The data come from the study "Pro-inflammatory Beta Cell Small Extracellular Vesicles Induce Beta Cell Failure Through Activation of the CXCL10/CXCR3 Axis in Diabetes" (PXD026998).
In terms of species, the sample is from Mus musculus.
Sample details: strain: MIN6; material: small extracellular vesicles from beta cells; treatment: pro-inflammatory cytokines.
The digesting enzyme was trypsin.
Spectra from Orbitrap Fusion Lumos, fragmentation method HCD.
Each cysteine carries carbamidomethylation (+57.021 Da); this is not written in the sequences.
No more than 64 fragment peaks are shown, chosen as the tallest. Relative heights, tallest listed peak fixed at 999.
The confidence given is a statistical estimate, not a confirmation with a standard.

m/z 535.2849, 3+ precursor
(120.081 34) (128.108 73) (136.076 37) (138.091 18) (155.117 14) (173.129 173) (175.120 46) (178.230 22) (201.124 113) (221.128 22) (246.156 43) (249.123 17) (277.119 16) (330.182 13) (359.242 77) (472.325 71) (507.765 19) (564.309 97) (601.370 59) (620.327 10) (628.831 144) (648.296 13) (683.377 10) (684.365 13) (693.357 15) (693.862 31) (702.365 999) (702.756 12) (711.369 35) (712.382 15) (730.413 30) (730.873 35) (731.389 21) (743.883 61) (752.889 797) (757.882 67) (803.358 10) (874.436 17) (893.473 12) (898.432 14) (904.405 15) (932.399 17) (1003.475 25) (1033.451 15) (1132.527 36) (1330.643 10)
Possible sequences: no confident match
Neutral mass: 1602.833 Da